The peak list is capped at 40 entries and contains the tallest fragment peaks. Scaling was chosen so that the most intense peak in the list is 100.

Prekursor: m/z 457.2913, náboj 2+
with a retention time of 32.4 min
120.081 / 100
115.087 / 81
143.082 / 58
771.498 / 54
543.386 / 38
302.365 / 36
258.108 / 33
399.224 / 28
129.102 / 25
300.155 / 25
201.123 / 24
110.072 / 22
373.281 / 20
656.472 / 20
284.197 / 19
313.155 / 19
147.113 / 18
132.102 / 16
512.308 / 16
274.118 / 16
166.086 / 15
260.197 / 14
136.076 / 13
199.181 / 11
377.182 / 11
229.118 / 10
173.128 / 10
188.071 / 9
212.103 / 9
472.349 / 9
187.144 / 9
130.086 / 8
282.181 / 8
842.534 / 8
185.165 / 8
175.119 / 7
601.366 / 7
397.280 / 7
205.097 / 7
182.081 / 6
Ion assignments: [(115.087, "a2"), (129.102, "y1-H2O"), (130.086, "y1-NH3"), (143.082, "b2"), (147.113, "y1"), (201.123, "int. DI-CO"), (229.118, "int. DI"), (258.108, "b3"), (260.197, "y2"), (284.197, "int. IAV"), (300.155, "int. ADI"), (373.281, "y3"), (397.280, "int. IAVL"), (399.224, "int. DIAV"), (472.349, "y4"), (543.386, "y5"), (656.472, "y6"), (771.498, "y7"), (842.534, "y8")]
Interpretation: AADIAVLIK [almost certain]
Calculated mass: 912.5644 Da
Share of listed intensity explained: 59%
Backbone bonds with an ion: 8 of 8
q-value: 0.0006
Measured neutral mass: 912.568 Da
Order taken from the database: none

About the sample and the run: organism=Legionella pneumophila. The protease here was trypsin. Instrument = Q Exactive; fragmentation = HCD.